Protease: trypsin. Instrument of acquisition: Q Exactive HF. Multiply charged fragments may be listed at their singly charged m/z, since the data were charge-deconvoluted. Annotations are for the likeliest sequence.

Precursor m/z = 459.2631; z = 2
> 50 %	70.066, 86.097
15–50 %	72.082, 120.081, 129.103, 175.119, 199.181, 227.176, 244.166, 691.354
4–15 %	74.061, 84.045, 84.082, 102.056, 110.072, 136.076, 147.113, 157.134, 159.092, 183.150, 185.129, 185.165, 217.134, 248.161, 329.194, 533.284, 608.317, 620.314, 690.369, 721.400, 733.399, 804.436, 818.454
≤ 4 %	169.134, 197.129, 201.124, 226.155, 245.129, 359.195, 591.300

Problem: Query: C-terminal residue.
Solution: Arginine, symbol R.

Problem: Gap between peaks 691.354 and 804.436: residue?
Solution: Measured gap 113.082 versus residue mass 113.084: a match to leucine or isoleucine (L/I).

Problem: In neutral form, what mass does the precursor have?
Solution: Result 916.512 Da; calc: (m/z − 1.00728) × 2.

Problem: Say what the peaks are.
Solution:
ion	m/z
y1 +R	175.119
y5	533.284
y6 +S	620.314
y7 +A	691.354
y8 +L	804.436
b2 +IL	227.176
a2	199.181
int. LA-CO	157.134
int. LA	185.129
imm P	70.066
imm L/I	86.097
imm F	120.081

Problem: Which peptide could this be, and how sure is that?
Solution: ILASPGFGR (99%)